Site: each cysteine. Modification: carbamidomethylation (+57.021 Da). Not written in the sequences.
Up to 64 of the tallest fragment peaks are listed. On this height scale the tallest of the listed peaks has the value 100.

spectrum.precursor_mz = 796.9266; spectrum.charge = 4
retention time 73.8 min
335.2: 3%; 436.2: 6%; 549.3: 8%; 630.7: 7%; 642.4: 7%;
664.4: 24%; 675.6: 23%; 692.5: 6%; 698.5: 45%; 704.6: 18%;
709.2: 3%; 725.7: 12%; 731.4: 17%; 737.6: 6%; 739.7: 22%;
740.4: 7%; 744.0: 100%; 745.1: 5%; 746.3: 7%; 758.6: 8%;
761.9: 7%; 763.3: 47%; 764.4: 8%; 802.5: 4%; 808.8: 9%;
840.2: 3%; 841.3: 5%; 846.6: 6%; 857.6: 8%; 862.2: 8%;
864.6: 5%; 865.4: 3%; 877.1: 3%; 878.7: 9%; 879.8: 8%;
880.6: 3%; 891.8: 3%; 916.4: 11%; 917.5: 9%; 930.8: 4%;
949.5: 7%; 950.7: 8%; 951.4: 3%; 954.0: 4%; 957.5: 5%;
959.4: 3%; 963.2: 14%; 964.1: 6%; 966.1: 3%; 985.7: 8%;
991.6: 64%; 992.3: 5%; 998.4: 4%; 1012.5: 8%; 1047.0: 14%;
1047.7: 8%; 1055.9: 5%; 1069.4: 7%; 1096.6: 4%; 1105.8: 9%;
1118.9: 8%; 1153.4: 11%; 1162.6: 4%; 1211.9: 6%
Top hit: VIPELN[+0.9840]GKLTGMAFRVPTPNVSVVDLTCR, 0.70; or VIPELNGKLTGMAFRVPTPN[+0.9840]VSVVDLTCR, 0.15
Identified fragments for the first candidate: 335.2 is y2; 436.2 is y3; 549.3 is y4; 664.4 is y5; 763.3 is y6; 949.5 is y8; 1162.6 is y10; 930.8 is y16^2; 966.1 is y17^2; 878.7 is y24^3; 916.4 is y25^3; 991.6 is y27^3; 864.6 is b16^2; 1118.9 is b21^2; 1211.9 is b23^2; 1153.4 is b22-18^2; 764.4 is y6 isotope

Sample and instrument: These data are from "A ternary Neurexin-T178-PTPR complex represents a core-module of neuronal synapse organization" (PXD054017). The study covers Mus musculus and Rattus norvegicus. Cleavage enzyme: trypsin. Ion dissociation was performed by CID. The fragment scans are low resolution (about ±0.5 m/z).